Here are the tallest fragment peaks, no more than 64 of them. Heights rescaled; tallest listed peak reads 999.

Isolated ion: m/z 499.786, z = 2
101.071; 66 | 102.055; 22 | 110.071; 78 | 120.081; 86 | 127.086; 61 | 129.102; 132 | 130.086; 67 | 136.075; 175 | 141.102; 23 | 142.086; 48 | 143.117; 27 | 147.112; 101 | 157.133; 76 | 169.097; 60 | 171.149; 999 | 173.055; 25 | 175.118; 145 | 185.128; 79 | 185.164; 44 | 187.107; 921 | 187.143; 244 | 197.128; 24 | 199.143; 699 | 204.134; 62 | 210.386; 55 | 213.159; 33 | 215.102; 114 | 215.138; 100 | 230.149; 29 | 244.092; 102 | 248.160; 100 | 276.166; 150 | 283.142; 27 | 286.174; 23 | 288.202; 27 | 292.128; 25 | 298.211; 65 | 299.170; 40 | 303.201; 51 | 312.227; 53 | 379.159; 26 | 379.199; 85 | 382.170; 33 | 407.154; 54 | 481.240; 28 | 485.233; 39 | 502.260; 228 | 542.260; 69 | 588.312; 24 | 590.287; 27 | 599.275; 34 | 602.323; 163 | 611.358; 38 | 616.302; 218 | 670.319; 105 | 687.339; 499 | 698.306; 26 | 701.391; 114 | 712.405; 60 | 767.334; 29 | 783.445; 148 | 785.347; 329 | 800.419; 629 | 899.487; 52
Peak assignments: [(175.12, "y1 +R"), (276.17, "y2 +T"), (502.26, "y4 +PE"), (616.30, "y5 +N"), (687.34, "y6 +A"), (800.42, "y7 +I"), (899.49, "y8 +V"), (199.14, "b2 +VV"), (312.23, "b3 +I"), (485.23, "y4-NH3"), (599.28, "y5-NH3"), (670.32, "y6-NH3"), (171.15, "a2"), (157.13, "IA-CO internal"), (185.13, "IA internal"), (185.16, "VI-CO internal"), (213.16, "VI internal"), (299.17, "IAN internal"), (102.06, "imm. E")]
Top candidate: VVIANPETR - almost certain
PTMs: none
Calculated mass: 997.5556 Da
Cleavages seen: 7 of 8
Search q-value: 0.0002
Measured neutral mass: 997.557 Da
Residues whose order the peaks leave open: P6-E7
Apparently also in the isolation window: VVVVGNGAVGK (2+, m/z 499.80): y1 147.11, y2 204.13, b3 298.21, y3 303.20, y7 602.32, y8 701.39

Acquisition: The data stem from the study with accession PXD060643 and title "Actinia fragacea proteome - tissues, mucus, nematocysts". The analysed material came from Actinia fragacea. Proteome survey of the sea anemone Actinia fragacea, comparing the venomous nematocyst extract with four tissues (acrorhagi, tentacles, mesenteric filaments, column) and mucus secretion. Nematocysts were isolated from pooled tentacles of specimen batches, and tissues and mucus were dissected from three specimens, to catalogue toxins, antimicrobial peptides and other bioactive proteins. Experimental condition: material: nematocysts; extract: SDT buffer protein extract, trypsin digest. The proteins were cleaved with trypsin. These spectra were measured on Q Exactive HF.